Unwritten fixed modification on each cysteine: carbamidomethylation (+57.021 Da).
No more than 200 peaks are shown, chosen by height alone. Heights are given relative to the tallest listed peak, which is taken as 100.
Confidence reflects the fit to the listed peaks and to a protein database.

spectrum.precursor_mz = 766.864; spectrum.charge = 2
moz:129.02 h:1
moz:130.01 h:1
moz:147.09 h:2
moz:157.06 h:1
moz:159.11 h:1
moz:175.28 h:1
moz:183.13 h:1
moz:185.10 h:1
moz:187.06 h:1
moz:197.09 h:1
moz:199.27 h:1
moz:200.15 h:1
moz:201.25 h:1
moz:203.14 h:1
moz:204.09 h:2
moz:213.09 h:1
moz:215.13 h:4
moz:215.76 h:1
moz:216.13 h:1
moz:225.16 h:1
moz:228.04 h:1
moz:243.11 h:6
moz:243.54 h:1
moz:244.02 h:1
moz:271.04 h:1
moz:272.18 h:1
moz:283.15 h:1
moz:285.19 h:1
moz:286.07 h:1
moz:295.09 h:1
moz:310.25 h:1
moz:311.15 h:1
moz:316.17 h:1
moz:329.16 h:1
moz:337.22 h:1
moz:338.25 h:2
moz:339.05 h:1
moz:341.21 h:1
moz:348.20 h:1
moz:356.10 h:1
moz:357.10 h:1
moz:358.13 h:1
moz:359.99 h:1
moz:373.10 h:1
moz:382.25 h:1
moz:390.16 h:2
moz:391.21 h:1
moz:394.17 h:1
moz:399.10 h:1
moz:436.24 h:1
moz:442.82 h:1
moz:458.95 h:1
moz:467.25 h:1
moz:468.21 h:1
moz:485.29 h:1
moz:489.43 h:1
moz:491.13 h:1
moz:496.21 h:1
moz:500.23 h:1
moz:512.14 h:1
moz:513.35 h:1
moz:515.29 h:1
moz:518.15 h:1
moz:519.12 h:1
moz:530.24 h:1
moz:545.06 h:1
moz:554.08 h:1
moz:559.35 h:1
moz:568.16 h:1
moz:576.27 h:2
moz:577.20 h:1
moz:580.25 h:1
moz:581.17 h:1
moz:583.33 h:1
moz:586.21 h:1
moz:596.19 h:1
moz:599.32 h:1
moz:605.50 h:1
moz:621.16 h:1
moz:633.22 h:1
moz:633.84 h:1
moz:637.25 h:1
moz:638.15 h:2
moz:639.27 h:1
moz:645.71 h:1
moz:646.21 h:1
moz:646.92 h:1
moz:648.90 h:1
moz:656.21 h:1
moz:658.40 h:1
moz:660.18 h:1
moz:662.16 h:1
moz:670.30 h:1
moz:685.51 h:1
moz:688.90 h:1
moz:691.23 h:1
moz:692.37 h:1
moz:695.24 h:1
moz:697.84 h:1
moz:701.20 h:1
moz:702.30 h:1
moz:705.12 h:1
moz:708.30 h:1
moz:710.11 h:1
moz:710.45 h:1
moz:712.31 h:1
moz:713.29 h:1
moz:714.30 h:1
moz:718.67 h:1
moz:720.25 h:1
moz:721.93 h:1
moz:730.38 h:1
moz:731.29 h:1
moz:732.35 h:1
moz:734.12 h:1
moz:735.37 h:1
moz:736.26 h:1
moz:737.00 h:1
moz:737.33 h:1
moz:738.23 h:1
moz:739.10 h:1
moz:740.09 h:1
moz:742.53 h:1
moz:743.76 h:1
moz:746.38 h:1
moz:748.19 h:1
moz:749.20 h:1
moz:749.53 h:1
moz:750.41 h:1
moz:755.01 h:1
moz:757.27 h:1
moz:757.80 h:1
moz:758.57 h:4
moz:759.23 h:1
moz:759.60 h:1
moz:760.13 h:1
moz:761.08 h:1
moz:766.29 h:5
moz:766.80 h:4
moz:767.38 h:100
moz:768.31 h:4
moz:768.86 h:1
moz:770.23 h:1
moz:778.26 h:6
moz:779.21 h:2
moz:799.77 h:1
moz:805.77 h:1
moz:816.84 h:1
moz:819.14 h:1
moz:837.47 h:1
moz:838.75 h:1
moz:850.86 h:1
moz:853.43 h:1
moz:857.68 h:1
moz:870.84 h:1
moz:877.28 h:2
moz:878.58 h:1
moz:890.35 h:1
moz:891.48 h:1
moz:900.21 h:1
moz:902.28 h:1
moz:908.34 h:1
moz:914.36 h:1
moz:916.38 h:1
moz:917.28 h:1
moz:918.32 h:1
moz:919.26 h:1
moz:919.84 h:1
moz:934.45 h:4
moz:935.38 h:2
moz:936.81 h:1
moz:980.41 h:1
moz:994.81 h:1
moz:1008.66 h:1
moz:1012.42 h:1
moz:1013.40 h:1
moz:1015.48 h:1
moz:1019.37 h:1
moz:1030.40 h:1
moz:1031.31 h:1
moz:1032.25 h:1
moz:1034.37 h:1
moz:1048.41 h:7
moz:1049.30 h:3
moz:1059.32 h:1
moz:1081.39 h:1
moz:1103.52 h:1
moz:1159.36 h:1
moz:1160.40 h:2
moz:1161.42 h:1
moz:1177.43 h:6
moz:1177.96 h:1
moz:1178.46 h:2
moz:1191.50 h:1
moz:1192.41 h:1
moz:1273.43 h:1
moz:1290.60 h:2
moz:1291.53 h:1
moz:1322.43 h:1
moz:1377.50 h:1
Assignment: ELLENGVSDGEWGK (confidence 0.99)
PTMs: none | Formula: C66H101N17O25 | Calculated mass: 1531.7155 Da | Intensity explained: 26% | Backbone bonds with an ion: 12 of 13 | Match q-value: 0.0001 | Source protein: SH2 domain-containing protein 3C (Sh2d3c, Q9QZS8) | Residues: 521-534 | Species: Mus musculus | Observed mass: 1531.713 Da | Order not fixed by the main ion series: G10-E11
Ion assignments:
147.09  y1
204.09  y2
390.16  y3
576.27  y5
691.23  y6
778.26  y7
877.28  y8
934.45  y9
1048.41  y10
1177.43  y11
1290.60  y12
645.71  y12 2+
702.30  y13 2+
243.11  b2
356.10  b3
485.29  b4
599.32  b5
656.21  b6
129.02  y1-H2O
187.06  y2-NH3
373.10  y3-NH3
916.38  y9-H2O
1030.40  y10-H2O
1160.40  y11-NH3
225.16  b2-H2O
338.25  b3-H2O
467.25  b4-H2O
737.33  b7-H2O
738.23  b7-NH3
215.13  a2
757.80  precursor-H2O 2+
159.11  imm. W
391.21  y3 isotope
577.20  y5 isotope
692.37  y6 isotope
779.21  y7 isotope
935.38  y9 isotope
1049.30  y10 isotope
1161.42  y11-NH3 isotope
1291.53  y12 isotope

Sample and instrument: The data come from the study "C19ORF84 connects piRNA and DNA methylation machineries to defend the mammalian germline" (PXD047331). The sample under study is from Mus musculus. HA immunoprecipitation, on-bead/in-solution tryptic digestion, StageTip cleanup; 50 cm EASY-Spray C18, 190 min gradient on Ultimate 3000 coupled to Orbitrap Fusion Lumos, HCD with ion trap MS2. Proteins were digested with trypsin. The measurements used Orbitrap Fusion Lumos as the mass spectrometer and HCD for fragmentation. Fragment m/z values are accurate only to about 0.5.